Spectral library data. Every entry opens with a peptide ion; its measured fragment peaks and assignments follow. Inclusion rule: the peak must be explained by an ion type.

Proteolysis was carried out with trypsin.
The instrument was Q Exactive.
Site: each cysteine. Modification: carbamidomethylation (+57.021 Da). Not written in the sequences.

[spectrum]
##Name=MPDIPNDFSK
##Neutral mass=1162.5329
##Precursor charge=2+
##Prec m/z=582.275
"peak_mz","INTENSITY","label"
"935.446","111","y8"
"820.416","152","y7"
"707.338","999","y6"
"689.321","151","y6-H2O"
"610.281","122","y5"
"496.242","95","y4"
"474.200","204","internal PNDF"
"381.215","207","y3"
"344.127","370","b3"
"327.131","616","internal PND"
"326.171","176","internal PDI"
"234.145","156","y2"
"229.101","42","b2"
"201.106","73","a2"
"147.113","188","y1"
"130.086","192","y1-NH3"
"129.102","324","y1-H2O"
"120.081","347","imm F"
"104.053","651","imm M"
Conf.: 99%

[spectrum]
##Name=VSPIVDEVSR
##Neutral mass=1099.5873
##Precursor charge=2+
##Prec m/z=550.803
"peak_mz","INTENSITY","label"
"914.496","378","y8"
"817.443","348","y7"
"704.357","999","y6"
"605.290","319","y5"
"490.263","267","y4"
"361.220","60","y3"
"344.146","61","internal VDE"
"310.213","35","internal PIV"
"298.177","26","internal SPI"
"294.145","24","y5-H2O²⁺"
"266.151","33","b3-H2O"
"262.151","26","y2"
"245.125","39","y2-NH3"
"245.078","34","internal DE"
"213.161","49","internal IV"
"211.145","257","internal PI"
"187.108","55","b2"
"185.166","62","internal IV-CO"
"185.092","40","internal SP"
"183.150","661","internal PI-CO"
"175.120","117","y1"
"159.114","102","a2"
"158.093","29","y1-NH3"
Conf.: 99%

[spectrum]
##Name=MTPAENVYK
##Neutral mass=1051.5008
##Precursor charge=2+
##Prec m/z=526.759
"peak_mz","INTENSITY","label"
"820.427","999","y7"
"723.366","550","y6"
"674.314","88","internal PAENVY"
"652.331","257","y5"
"634.316","26","y5-H2O"
"523.284","114","y4"
"511.252","407","internal PAENV"
"414.198","130","internal AENV"
"412.184","558","internal PAEN"
"409.246","104","y3"
"377.185","30","internal NVY"
"343.162","94","internal ENV"
"315.132","272","internal AEN"
"310.177","454","y2"
"298.140","327","internal PAE"
"292.166","37","y2-H2O"
"233.097","203","b2"
"205.101","686","a2"
"147.113","351","y1"
"136.076","595","imm Y"
"130.086","264","y1-NH3"
"129.103","387","y1-H2O"
"104.054","267","imm M"
"102.056","30","imm E"
Conf.: 99%